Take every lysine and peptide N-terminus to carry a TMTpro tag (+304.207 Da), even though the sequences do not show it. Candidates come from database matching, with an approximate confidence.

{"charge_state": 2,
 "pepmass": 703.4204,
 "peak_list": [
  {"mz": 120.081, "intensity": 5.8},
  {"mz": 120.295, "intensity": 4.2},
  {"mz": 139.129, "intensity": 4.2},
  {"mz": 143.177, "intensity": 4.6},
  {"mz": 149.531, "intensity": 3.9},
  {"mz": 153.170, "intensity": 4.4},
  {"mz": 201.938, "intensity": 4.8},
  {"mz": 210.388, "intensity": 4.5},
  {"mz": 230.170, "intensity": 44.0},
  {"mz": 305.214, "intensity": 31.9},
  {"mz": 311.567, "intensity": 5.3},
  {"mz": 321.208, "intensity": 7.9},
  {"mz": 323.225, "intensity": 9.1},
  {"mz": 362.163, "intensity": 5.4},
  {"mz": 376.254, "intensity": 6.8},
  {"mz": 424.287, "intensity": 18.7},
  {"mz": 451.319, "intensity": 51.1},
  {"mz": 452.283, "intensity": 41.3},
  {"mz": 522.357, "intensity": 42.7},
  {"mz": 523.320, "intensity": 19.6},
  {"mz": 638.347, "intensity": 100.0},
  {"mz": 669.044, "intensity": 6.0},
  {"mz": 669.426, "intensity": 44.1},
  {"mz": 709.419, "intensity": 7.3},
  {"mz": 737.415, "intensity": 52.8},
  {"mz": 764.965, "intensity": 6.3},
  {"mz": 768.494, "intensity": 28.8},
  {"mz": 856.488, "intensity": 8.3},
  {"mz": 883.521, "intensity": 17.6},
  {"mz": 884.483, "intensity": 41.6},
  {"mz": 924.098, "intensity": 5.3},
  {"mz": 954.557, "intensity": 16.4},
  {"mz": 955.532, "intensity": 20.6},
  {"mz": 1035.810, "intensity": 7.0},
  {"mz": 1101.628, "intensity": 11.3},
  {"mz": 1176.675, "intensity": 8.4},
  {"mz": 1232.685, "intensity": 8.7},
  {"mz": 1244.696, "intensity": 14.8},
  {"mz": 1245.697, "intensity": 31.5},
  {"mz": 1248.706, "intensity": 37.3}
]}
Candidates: {"FADVFAK": "99%"}
PTMs: only the fixed ones
Chemical formula: C55[13C]14H106N10[15N]4O16
Theoretical neutral mass: 1404.8262 Da
Share of listed intensity explained: 66%
Backbone bonds with an ion: 6 of 6
From protein: Alpha-methylacyl-CoA racemase (Amacr, O09174)
Location: 270-276
What each peak is: 451.319 = y1+ +K | 522.357 = y2+ +A | 669.426 = y3+ +F | 768.494 = y4+ +V | 883.521 = y5+ +D | 954.557 = y6+ +A | 452.283 = b1+ +F | 523.320 = b2+ +A | 638.347 = b3+ +D | 737.415 = b4+ +V | 884.483 = b5+ +F | 424.287 = a1+ | 709.419 = a4+ | 856.488 = a5+ | 120.081 = imm(F) | 305.214 = cleaved tag

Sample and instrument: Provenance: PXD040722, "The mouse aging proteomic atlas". The biological source of the sample is Mus musculus. Conditions of this sample: strain: C57BL/6J; genotype: wild type; mixed in run: ages 6, 15, 24 and 30 months. The digesting enzyme was trypsin. What were the spectra measured on? Orbitrap Fusion Lumos.